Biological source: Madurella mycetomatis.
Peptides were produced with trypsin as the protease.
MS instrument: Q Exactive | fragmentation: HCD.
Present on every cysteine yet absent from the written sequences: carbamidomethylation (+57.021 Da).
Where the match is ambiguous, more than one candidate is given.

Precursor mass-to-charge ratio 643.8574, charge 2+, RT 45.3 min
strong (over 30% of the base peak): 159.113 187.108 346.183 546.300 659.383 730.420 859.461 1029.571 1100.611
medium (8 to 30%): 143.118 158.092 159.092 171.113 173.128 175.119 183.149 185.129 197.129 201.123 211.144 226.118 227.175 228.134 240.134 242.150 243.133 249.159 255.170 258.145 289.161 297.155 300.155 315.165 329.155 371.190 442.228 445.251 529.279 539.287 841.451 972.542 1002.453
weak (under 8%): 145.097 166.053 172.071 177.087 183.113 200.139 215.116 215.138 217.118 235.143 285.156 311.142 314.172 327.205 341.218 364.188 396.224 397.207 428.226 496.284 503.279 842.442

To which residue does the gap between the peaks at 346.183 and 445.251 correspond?
The residue matching the gap of 99.068 is valine (V), residue mass 99.068.

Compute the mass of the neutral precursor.
Using (m/z − 1.00728) × 2, the mass is 1285.700 Da.

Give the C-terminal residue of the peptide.
Arginine, written R.

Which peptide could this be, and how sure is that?
SVAGLEAITVGGGR
Match probability: 99%

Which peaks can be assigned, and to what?
y9 859.461
a2 159.113
y8 730.420
y6 546.300
b2 187.108
y12 1100.611
y7 659.383
y11 1029.571
y4 346.183
int TV 201.123
y10 972.542
y1 175.119
y5 445.251
b4 315.165
y4-NH3 329.155
int AGLE 371.190
int VA 171.113
int VA-CO 143.118
b3 258.145
int VAG 228.134
y9-H2O 841.451
int TV-CO 173.128
b4-H2O 297.155
int AGL 242.150
b3-H2O 240.134
y6-NH3 529.279
y1-NH3 158.092
int LE 243.133
int IT-H2O 197.129
int AI 185.129
y3 289.161
int GLE 300.155
b6-H2O 539.287
int LEA 314.172
int IT 215.138
int TV-H2O 183.113
y9-NH3 842.442
y5-NH3 428.226
int VAGL 341.218
int GGG 172.071
y2-NH3 215.116

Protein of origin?
Nitrile-specifier protein 2 (MMYC01_203253, A0A175W6Y7), residues 440 to 453.